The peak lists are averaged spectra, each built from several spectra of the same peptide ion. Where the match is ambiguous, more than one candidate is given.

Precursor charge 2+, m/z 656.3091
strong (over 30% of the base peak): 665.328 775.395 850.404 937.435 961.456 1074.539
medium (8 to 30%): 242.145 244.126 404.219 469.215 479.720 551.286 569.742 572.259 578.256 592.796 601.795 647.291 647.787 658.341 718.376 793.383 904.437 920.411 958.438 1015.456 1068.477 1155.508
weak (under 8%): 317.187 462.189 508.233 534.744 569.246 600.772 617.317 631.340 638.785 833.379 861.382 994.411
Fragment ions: 317.187 y3+ +AAR; 404.219 y4+ +S; 551.286 y5+ +F; 665.328 y6+ +N; 793.383 y7+ +Q; 850.404 y8+ +G; 937.435 y9+ +S; 1068.477 y10+ +M; 534.744 y10++; 1155.508 y11+ +S; 578.256 y11++; 244.126 b3+ +GVS; 833.379 y8-NH3+; 920.411 y9-NH3+; 569.246 y11-H2O++; 569.742 y11-NH3++; 647.787 prec-NH3++
Top hit: GVSMSGQNFSAAR [high, 99%]
Calculated monoisotopic mass: 1310.6037 Da
Explained intensity: 53%
Bonds covered: 9 of 12
Stretches of unproven order: G1-V2, A11-R13

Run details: This sample is of Zea mays origin. The method of fragmentation was CID.